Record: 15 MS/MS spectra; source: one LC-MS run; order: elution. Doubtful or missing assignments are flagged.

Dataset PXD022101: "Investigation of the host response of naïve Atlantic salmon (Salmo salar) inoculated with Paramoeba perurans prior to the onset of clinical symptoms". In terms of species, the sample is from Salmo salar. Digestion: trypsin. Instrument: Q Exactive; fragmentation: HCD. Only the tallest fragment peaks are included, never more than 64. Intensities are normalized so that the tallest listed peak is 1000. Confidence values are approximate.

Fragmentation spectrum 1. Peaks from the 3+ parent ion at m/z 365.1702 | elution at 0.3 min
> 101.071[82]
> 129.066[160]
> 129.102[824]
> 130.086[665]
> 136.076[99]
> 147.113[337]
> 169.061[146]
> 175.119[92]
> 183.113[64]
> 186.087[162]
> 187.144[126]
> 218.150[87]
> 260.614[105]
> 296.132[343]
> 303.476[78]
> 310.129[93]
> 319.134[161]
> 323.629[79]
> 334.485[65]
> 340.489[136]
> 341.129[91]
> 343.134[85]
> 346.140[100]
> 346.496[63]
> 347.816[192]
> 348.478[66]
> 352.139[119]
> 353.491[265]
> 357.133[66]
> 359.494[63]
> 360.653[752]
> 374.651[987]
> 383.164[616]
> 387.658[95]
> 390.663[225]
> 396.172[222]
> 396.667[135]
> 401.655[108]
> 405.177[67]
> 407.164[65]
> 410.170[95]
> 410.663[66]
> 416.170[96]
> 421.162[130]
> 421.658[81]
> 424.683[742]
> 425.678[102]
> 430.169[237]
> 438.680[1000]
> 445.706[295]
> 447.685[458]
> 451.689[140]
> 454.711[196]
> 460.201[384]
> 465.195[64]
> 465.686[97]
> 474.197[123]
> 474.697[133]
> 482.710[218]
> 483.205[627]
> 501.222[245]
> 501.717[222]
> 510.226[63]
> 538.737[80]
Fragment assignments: y1 (147.113) | y2 (218.150) | y8++ (405.177) | y9++ (454.711) | y9+++ (303.476) | b2 (186.087) | y1-H2O (129.102) | y1-NH3 (130.086) | y6-H2O++ (319.134) | y8-H2O++ (396.172) | y8-NH3++ (396.667) | y9-H2O++ (445.706) | y10-NH3++ (510.226) | b2-NH3 (169.061) | precursor-NH3+++ (359.494) | Q immonium (101.071)
Likeliest peptide: GQVGPAAEQAK with a calcium ion in place of two protons (+37.947 Da); the site is not settled
ID confidence: doubtful
Other candidates: none in contention
Neutral mass: 1092.489 Da

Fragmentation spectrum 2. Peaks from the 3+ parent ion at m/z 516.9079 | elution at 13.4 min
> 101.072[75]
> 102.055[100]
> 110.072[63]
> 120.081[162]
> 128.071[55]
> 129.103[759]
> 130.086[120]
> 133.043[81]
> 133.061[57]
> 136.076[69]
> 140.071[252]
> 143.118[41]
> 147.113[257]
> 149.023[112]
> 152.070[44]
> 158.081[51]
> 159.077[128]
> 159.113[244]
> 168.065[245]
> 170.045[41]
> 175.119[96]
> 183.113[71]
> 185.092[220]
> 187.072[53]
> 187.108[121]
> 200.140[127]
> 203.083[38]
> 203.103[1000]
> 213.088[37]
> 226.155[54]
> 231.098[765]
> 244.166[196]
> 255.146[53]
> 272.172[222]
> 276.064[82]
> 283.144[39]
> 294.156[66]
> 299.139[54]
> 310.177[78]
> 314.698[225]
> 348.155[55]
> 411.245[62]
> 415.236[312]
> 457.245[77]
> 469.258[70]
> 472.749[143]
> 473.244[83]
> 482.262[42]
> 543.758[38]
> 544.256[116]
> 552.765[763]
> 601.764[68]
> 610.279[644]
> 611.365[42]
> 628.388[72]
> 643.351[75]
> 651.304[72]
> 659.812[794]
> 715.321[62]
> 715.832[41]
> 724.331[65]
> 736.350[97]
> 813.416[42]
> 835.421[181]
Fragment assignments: y1 (175.119) | y2 (272.172) | y5 (628.388) | y5++ (314.698) | y7++ (415.236) | y8++ (472.749) | y9++ (552.765) | y10++ (610.279) | y11++ (659.812) | y12++ (724.331) | b2 (231.098) | y2-NH3 (255.146) | y3-NH3 (411.245) | y5-NH3 (611.365) | y9-H2O++ (543.758) | y9-NH3++ (544.256) | y10-NH3++ (601.764) | y11-NH3++ (651.304) | b2-H2O (213.088) | a2 (203.103) | int(DC(+57.02)) (276.064) | E immonium (102.055) | C(cam) immonium (133.043)
Likeliest peptide: TEVDC(+57.02)N(+0.98)SNSLRPR
ID confidence: tentative
Other candidates: TEVDC(+57.02)NSN(+0.98)SLRPR - tentative
Neutral mass: 1547.702 Da

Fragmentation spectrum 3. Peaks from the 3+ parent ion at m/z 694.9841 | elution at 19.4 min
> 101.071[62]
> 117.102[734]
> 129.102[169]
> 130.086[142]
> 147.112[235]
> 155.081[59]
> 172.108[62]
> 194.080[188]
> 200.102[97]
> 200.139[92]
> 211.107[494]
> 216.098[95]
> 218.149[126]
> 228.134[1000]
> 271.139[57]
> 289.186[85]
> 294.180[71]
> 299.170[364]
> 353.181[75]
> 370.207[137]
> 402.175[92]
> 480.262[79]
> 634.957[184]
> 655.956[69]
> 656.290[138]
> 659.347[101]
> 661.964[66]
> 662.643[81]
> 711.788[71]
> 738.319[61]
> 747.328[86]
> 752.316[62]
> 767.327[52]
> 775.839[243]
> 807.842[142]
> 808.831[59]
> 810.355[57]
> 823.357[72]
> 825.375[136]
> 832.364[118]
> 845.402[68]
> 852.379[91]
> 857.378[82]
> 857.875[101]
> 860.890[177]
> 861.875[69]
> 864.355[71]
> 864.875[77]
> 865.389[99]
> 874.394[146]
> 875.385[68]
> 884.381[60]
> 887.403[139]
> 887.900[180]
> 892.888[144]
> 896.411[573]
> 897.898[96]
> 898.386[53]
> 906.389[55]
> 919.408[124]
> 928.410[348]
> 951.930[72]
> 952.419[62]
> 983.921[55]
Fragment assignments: y1 (147.112) | y2 (218.149) | y3 (289.186) | y7 (659.347) | y9 (845.402) | y16++ (807.842) | y17++ (857.378) | y18++ (892.888) | y19++ (928.410) | y20+++ (661.964) | b2 (228.134) | b3 (299.170) | b4 (370.207) | y1-H2O (129.102) | y1-NH3 (130.086) | y16-CH4SO++ (775.839) | y17-CH4SO++ (825.375) | y18-CH4SO++ (860.890) | y18-NH3++ (884.381) | y19-CH4SO++ (896.411) | y19-H2O++ (919.408) | y20-NH3++ (983.921) | b2-NH3 (211.107) | b4-NH3 (353.181) | a2 (200.139) | int(GP) (155.081) | int(QA-CO) (172.108) | int(QA) (200.102) | int(QAA) (271.139) | Q immonium (101.071) | y17++ 13C (857.875)
Likeliest peptide: VQAAVGPM(+15.99)TESLGEGQGQAAK with a calcium ion in place of two protons (+37.947 Da); the site is not settled
ID confidence: doubtful
Other candidates: none in contention
Neutral mass: 2081.930 Da

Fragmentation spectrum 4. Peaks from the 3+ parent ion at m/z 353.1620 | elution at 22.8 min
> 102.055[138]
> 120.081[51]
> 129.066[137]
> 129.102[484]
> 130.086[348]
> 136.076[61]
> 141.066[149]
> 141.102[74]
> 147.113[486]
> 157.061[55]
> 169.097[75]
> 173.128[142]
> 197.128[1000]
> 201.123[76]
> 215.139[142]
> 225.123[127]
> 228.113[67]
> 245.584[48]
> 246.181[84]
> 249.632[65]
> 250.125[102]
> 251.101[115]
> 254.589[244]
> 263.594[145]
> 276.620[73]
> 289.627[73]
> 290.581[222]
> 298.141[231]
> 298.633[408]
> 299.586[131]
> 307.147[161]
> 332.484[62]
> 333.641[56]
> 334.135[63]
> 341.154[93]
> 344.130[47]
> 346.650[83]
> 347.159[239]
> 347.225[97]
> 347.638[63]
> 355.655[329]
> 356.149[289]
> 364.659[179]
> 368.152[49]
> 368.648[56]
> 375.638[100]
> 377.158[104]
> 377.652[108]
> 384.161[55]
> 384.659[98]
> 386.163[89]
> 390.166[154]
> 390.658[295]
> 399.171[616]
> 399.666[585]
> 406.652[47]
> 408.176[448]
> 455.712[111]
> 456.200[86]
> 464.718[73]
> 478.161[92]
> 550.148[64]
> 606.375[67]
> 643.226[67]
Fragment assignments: y1 (147.113) | y2 (246.181) | y3 (347.225) | y5++ (307.147) | y6++ (364.659) | y7++ (408.176) | y8++ (464.718) | y1-H2O (129.102) | y1-NH3 (130.086) | y5-H2O++ (298.141) | y5-NH3++ (298.633) | y6-H2O++ (355.655) | y6-NH3++ (356.149) | y7-H2O++ (399.171) | y7-NH3++ (399.666) | y8-H2O++ (455.712) | y8-NH3++ (456.200) | b2-H2O (225.123) | a1 (102.055) | a2 (215.139) | precursor-H2O+++ (347.159) | int(LS-CO) (173.128) | int(LS) (201.123)
Likeliest peptide: ELSDDLTVK + a calcium ion in place of two protons (+37.947 Da) (site open)
ID confidence: fairly confident
Other candidates: none in contention
Protein match: Apolipoprotein C-I (apoc1, A0A1S3N6L4)
Neutral mass: 1056.464 Da

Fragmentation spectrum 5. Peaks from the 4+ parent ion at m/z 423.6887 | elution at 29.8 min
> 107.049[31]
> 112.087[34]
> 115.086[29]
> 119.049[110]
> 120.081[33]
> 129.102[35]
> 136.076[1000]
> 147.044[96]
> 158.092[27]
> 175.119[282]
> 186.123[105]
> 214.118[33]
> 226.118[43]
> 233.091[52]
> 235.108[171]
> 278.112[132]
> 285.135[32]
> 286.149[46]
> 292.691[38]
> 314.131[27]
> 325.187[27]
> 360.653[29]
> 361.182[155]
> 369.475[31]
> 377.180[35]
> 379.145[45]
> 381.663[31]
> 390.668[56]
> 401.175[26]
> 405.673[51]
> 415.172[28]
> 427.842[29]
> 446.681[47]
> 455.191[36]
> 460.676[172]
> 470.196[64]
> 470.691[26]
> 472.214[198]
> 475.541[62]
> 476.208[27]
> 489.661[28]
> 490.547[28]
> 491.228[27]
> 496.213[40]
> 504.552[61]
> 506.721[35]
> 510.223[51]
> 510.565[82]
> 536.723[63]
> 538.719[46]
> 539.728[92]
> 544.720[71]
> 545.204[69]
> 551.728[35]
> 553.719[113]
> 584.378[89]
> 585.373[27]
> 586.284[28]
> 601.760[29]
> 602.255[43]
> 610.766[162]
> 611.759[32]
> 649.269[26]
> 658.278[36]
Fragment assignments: y1 (175.119) | y3 (361.182) | y5 (586.284) | y8++ (470.196) | y9++ (551.728) | y11++ (658.278) | b2 (278.112) | b3 (377.180) | b4 (491.228) | y1-NH3 (158.092) | y2-H2O (286.149) | y4-NH3 (472.214) | y5-NH3++ (285.135) | y11-H2O++ (649.269) | int(NV-CO) (186.123) | int(NV) (214.118) | int(PQ) (226.118) | R-NH3 immonium (112.087) | Y immonium (136.076)
Likeliest peptide: YNVNVYEVSPQGER with a calcium ion in place of two protons (+37.947 Da); the site is not settled
ID confidence: fairly confident
Other candidates: none in contention
Neutral mass: 1690.726 Da

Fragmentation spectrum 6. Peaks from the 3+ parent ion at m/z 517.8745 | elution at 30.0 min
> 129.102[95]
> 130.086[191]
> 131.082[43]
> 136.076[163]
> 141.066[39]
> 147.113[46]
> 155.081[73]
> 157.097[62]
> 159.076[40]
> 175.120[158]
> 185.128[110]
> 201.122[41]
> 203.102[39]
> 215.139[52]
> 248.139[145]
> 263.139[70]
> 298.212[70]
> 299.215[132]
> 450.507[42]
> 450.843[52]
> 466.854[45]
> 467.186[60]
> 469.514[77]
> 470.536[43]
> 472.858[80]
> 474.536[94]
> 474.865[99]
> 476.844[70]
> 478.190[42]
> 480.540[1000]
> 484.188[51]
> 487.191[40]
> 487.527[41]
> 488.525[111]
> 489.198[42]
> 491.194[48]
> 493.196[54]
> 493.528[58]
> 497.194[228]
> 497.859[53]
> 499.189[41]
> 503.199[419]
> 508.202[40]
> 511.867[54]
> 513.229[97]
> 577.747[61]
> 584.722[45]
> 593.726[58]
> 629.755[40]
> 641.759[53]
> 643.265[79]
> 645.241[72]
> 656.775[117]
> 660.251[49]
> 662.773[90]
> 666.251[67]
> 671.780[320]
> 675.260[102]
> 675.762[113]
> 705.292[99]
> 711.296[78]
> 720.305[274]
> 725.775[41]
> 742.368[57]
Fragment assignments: none
Likeliest peptide: no peptide assigned
Neutral mass: 1550.602 Da

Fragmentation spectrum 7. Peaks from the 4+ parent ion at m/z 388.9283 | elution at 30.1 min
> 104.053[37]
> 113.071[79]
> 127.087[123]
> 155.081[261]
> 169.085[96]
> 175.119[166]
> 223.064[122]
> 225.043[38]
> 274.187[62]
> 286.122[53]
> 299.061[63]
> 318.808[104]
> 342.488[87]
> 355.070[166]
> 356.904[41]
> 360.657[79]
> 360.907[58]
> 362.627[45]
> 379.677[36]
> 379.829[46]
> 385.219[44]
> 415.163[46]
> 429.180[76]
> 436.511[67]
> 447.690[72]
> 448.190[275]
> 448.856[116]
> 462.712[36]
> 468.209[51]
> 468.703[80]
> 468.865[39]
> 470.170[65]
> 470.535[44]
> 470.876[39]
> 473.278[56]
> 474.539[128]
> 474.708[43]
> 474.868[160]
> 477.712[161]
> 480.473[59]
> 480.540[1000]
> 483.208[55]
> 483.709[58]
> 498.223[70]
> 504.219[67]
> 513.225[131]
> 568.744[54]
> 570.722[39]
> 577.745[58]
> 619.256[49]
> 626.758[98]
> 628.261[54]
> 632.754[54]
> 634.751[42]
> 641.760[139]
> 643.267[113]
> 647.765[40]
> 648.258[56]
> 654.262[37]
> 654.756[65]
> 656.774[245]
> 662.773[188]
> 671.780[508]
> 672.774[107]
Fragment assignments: none
Likeliest peptide: unknown
Neutral mass: 1551.684 Da

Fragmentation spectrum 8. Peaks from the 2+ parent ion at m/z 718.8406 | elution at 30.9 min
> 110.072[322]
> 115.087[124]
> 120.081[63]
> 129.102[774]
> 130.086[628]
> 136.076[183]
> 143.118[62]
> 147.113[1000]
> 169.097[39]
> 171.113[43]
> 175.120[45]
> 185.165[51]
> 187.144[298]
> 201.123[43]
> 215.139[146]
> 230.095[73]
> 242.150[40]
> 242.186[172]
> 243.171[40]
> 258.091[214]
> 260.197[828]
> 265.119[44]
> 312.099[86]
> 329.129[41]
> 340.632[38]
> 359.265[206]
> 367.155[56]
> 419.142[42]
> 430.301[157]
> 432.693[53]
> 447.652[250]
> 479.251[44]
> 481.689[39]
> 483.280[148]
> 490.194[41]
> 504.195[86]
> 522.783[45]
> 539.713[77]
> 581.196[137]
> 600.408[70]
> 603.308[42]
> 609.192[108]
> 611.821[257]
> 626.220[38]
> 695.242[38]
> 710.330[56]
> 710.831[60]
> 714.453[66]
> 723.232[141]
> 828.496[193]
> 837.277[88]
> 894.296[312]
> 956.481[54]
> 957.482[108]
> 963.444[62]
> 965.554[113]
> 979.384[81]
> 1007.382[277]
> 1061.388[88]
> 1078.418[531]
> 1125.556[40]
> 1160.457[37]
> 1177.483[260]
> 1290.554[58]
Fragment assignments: y1 (147.113) | y2 (260.197) | y3 (359.265) | y4 (430.301) | y6 (600.408) | y7 (714.453) | y8 (828.496) | y9 (965.554) | y9++ (483.280) | y11++ (611.821) | b3 (312.099) | b5 (609.192) | b6 (723.232) | b7 (837.277) | b7++ (419.142) | b8 (894.296) | b8++ (447.652) | b9 (1007.382) | b9++ (504.195) | b10 (1078.418) | b10++ (539.713) | b11 (1177.483) | y1-H2O (129.102) | y1-NH3 (130.086) | y2-H2O (242.186) | y2-NH3 (243.171) | y11-NH3++ (603.308) | b10-NH3 (1061.388) | b11-NH3 (1160.457) | a5 (581.196) | a6 (695.242) | a9 (979.384) | precursor-NH3++ (710.330) | int(GL-CO) (143.118) | int(AP) (169.097) | int(GL) (171.113) | int(PC(+57.02)-CO) (230.095) | int(GLA) (242.150) | int(PC(+57.02)) (258.091) | int(APC(+57.02)) (329.129) | H immonium (110.072) | precursor-NH3++ 13C (710.831)
Likeliest peptide: C(+39.99)APC(+57.02)HNNGLAVLK
ID confidence: leaning
Other candidates: none in contention
Neutral mass: 1435.667 Da

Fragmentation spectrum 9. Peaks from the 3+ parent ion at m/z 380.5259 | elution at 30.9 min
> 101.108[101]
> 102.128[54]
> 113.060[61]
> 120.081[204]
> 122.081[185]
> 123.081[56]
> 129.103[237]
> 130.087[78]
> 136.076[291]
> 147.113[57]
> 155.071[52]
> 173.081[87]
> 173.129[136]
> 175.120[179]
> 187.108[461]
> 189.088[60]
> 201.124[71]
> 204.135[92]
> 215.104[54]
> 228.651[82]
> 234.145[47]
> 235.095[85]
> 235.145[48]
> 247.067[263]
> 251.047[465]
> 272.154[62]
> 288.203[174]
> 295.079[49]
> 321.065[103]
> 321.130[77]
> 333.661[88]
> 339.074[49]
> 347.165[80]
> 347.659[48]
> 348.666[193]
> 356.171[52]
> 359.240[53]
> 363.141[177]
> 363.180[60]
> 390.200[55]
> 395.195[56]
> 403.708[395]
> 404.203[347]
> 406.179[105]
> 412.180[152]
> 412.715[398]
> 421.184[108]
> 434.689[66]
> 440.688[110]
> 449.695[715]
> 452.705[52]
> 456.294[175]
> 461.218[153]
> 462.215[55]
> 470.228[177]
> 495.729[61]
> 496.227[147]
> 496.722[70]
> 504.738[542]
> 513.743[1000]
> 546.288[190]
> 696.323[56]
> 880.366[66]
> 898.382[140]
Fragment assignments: y1 (147.113) | y2 (204.135) | y6++ (356.171) | y7++ (412.715) | y8++ (470.228) | y9++ (513.743) | b2 (201.124) | y1-H2O (129.103) | y1-NH3 (130.087) | y2-NH3 (187.108) | y6-H2O++ (347.165) | y6-NH3++ (347.659) | y7-H2O++ (403.708) | y7-NH3++ (404.203) | y8-H2O++ (461.218) | y9-H2O++ (504.738) | a2 (173.129) | K immonium (101.108)
Likeliest peptide: LSDLQLVEGK with a calcium ion in place of two protons (+37.947 Da) (unlocalised)
ID confidence: fairly confident
Other candidates: none in contention
Neutral mass: 1138.556 Da

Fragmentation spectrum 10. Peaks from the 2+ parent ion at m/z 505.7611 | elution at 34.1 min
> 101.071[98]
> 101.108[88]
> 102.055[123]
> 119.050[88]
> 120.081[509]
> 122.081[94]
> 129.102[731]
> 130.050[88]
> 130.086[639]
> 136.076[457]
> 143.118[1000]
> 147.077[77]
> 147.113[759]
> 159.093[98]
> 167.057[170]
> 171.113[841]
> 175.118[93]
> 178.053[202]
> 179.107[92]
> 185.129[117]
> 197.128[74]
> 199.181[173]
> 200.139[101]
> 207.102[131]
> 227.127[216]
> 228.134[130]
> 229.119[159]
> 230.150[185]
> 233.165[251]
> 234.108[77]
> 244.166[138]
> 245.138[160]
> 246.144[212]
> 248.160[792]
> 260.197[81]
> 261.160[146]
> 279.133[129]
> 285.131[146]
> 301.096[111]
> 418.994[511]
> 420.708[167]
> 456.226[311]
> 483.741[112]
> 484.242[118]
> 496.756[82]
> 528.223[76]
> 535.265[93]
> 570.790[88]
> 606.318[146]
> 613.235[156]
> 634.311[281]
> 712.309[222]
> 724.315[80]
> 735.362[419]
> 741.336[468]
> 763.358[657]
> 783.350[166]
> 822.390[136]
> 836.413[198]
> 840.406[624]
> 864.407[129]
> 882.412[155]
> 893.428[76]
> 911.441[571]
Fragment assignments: y1 (147.113) | y2 (248.160) | y4 (528.223) | y6 (741.336) | y7 (840.406) | y7++ (420.708) | y8 (911.441) | y8++ (456.226) | b2 (171.113) | b7 (763.358) | b8 (864.407) | y1-H2O (129.102) | y1-NH3 (130.086) | y2-H2O (230.150) | y6-NH3 (724.315) | y7-H2O (822.390) | y8-H2O (893.428) | a2 (143.118) | a7 (735.362) | a8 (836.413) | precursor-H2O++ (496.756) | int(VE) (229.119) | K immonium (101.108) | E immonium (102.055)
Likeliest peptide: VAVNVEETK + a sodium ion in place of a proton (+21.982 Da) (site open)
ID confidence: fairly confident
Other candidates: none in contention
Neutral mass: 1009.508 Da

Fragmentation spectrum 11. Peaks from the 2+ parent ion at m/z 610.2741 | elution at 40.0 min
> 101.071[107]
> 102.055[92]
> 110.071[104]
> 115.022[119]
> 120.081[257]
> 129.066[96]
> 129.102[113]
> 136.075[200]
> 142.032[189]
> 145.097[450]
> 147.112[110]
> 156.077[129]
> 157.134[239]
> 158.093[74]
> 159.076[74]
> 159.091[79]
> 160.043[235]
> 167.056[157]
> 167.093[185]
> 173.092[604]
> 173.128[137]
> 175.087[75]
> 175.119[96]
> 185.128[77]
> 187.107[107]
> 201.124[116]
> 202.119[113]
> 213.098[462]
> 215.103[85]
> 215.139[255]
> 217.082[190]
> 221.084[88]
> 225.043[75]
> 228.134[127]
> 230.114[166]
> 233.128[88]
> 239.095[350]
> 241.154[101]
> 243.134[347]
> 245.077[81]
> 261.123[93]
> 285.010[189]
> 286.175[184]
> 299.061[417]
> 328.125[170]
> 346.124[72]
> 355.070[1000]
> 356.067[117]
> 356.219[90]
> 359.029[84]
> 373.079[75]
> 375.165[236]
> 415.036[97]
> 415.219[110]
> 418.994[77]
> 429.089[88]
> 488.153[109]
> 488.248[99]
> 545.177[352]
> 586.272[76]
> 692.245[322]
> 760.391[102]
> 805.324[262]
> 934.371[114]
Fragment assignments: y1 (213.098) | y2 (328.125) | y3 (488.153) | y4 (545.177) | y5 (692.245) | y6 (805.324) | y7 (934.371) | b2 (173.092) | b3 (286.175) | b4 (415.219) | a2 (145.097) | int(LEL) (356.219) | E immonium (102.055) | H immonium (110.071) | F immonium (120.081)
Likeliest peptide: TALELFGC(+57.02)DH(+57.02)
ID confidence: leaning
Other candidates: none in contention
Neutral mass: 1218.534 Da

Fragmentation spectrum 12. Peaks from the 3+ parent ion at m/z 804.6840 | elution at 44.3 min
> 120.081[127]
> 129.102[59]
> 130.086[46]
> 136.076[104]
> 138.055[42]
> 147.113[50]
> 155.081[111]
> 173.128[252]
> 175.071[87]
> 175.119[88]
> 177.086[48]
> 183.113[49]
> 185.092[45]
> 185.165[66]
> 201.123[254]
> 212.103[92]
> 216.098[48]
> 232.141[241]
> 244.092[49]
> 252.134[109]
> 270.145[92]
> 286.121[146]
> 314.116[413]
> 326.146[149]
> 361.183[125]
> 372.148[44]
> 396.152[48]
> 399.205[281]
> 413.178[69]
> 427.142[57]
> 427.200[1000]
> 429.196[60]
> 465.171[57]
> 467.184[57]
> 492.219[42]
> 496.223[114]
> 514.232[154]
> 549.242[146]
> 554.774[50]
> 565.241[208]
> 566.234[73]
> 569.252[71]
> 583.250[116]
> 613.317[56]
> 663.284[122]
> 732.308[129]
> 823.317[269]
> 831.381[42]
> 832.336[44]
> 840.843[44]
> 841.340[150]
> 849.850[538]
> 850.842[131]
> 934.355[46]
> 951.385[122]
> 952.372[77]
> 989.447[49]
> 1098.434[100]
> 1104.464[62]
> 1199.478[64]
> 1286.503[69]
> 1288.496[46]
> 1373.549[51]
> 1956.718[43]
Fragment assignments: y1 (175.119) | y2 (232.141) | y3 (361.183) | y4 (492.219) | y5 (549.242) | y6 (663.284) | y7 (823.317) | y8 (951.385) | y9 (1098.434) | y10 (1199.478) | y11 (1286.503) | y12 (1373.549) | y16++ (849.850) | b3 (314.116) | b4 (427.200) | b5 (514.232) | y8-NH3 (934.355) | y8-H2O++ (467.184) | y16-H2O++ (840.843) | y16-NH3++ (841.340) | b5-H2O (496.223) | b6-H2O (583.250) | a3 (286.121) | a4 (399.205) | int(PG) (155.081) | int(IS-CO) (173.128) | int(SS) (175.071) | int(IS-H2O) (183.113) | int(IS) (201.123) | int(PGG) (212.103) | int(PGGN) (326.146) | int(PGGNS) (413.178) | F immonium (120.081)
Likeliest peptide: C(+39.99)AVISSIPGGNSSTFQC(+57.02)NGMEGR
ID confidence: leaning
Other candidates: none in contention
Neutral mass: 2411.030 Da

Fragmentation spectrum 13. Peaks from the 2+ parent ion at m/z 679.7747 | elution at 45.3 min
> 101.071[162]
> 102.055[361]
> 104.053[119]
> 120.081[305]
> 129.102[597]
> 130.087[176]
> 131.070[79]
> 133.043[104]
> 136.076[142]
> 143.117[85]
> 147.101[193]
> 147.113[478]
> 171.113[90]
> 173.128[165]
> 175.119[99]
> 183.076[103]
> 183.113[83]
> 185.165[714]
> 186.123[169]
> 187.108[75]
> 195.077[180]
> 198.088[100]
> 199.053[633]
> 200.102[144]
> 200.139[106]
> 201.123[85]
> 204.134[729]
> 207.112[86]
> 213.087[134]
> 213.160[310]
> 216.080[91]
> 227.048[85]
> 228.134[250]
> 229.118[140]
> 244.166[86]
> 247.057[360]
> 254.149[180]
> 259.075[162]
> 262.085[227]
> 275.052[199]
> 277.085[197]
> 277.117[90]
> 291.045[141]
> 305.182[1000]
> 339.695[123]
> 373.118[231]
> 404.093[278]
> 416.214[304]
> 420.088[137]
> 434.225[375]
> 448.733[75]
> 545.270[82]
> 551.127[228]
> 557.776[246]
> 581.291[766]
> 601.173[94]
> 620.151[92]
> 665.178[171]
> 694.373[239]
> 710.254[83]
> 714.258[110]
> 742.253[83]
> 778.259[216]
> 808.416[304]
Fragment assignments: y1 (147.113) | y2 (204.134) | y3 (305.182) | y4 (434.225) | y5 (581.291) | y6 (694.373) | y7 (808.416) | b2 (275.052) | b3 (404.093) | b4 (551.127) | b5 (665.178) | b6 (778.259) | y1-H2O (129.102) | y1-NH3 (130.087) | y2-H2O (186.123) | y2-NH3 (187.108) | y4-H2O (416.214) | b5-CH4SO (601.173) | b6-CH4SO (714.258) | a2 (247.057) | int(NL-CO) (200.139) | int(NL) (228.134) | int(EM(+15.99)-H2O) (259.075) | int(M(+15.99)N) (262.085) | int(EM(+15.99)) (277.085) | int(FE) (277.117) | E immonium (102.055) | M immonium (104.053) | F immonium (120.081)
Likeliest peptide: C(+39.99)MEM(+15.99)NLFETGK
ID confidence: fairly confident
Other candidates: none in contention
Protein match: Lectin (LOC106597314, A0A1S3QVR5)
Neutral mass: 1357.535 Da

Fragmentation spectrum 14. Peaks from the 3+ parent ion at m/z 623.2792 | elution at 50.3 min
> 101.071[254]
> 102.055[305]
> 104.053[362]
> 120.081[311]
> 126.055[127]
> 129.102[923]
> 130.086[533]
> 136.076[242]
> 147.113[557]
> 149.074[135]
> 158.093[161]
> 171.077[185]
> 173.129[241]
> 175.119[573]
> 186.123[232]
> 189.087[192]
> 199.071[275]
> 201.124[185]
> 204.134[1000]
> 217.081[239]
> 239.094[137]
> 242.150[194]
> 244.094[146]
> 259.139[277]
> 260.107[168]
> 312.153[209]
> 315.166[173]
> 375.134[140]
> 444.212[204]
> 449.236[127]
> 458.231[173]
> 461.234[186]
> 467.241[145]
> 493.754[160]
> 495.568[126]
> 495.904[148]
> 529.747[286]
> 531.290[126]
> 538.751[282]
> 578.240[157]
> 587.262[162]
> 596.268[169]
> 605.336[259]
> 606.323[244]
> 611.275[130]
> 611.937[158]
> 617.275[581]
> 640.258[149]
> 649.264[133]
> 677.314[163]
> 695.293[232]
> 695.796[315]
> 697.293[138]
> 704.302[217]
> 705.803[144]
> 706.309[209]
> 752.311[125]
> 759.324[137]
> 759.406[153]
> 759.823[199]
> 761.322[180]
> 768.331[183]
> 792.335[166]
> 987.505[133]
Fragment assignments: y1 (147.113) | y2 (204.134) | y4 (461.234) | y6 (677.314) | y7 (792.335) | y12++ (649.264) | y13++ (705.803) | b2 (217.081) | y1-H2O (129.102) | y1-NH3 (130.086) | y2-H2O (186.123) | y3-H2O (315.166) | y4-NH3 (444.212) | y12-H2O++ (640.258) | y13-NH3++ (697.293) | y14-NH3++ (761.322) | b2-H2O (199.071) | b3-H2O (312.153) | a1 (102.055) | a2 (189.087) | precursor-H2O+++ (617.275) | Q immonium (101.071) | y13++ 13C (706.309)
Likeliest peptide: ESLQLAAPIDDTDQEGK, carrying a calcium ion in place of two protons (+37.947 Da) at an undetermined site
ID confidence: fairly confident
Other candidates: none in contention
Neutral mass: 1866.816 Da

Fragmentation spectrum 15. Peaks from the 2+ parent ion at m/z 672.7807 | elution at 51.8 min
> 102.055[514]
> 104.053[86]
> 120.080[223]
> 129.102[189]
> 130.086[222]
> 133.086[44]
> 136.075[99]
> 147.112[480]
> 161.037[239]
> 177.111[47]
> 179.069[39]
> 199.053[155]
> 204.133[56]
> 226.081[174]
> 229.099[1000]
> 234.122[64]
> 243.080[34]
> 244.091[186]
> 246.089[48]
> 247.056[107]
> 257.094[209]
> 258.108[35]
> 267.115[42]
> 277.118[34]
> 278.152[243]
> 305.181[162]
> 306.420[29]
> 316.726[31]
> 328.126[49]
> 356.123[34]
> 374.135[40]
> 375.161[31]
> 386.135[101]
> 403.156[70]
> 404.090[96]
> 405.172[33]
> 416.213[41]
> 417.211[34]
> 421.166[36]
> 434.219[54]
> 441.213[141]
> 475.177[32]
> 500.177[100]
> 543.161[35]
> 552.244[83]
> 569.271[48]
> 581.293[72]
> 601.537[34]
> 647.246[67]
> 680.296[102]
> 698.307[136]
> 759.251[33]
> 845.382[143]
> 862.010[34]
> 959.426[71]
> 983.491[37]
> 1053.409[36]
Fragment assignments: y1 (147.112) | y2 (278.152) | y3 (441.213) | y4 (569.271) | y5 (698.307) | y6 (845.382) | y7 (959.426) | b2 (257.094) | b3 (386.135) | b4 (500.177) | b5 (647.246) | y1-H2O (129.102) | y1-NH3 (130.086) | y4-NH3 (552.244) | y5-H2O (680.296) | a2 (229.099) | int(EN-H2O) (226.081) | int(EN) (244.091) | int(EQ) (258.108) | int(FE) (277.118) | int(FEQ) (405.172) | E immonium (102.055) | M immonium (104.053) | F immonium (120.080) | Y immonium (136.075)
Likeliest peptide: C(+39.99)IENFEQYMK
ID confidence: leaning
Other candidates: none in contention
Neutral mass: 1343.547 Da